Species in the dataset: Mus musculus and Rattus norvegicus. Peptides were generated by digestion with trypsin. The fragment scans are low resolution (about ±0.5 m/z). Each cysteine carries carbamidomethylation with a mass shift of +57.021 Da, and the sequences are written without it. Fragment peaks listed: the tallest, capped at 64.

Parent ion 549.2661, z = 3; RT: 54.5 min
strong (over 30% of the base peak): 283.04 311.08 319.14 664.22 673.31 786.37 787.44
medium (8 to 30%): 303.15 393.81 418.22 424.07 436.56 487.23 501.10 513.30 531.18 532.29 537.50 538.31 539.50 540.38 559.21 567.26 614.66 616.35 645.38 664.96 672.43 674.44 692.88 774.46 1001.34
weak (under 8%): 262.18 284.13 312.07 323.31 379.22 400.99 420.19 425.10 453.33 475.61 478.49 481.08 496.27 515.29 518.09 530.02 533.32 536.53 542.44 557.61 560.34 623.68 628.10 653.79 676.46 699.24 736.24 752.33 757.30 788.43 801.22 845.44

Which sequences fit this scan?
{"AACPLCQAELNVGSR": "99%"}

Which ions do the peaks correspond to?
y2+ 262.18
b3+ 303.15
y3+ 319.14
y6++ 323.31
y4+ 418.22
b8++ 436.56
y9++ 487.23
b9++ 501.10
b5+ 513.30
y5-NH3+ 515.29
y5+ 532.29
y5+ isotope 533.32
y10++ 567.26
y6+ 645.38
b12++ 664.22
y12++ 672.43
b6+ 673.31
b6+ isotope 674.44
b13++ 692.88
y13++ 752.33
y7+ 774.46
y8+ 845.44
b9+ 1001.34

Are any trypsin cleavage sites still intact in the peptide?
Missed sites: 0.

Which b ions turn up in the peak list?
b3, b5, b6, b8, b9, b12 and b13.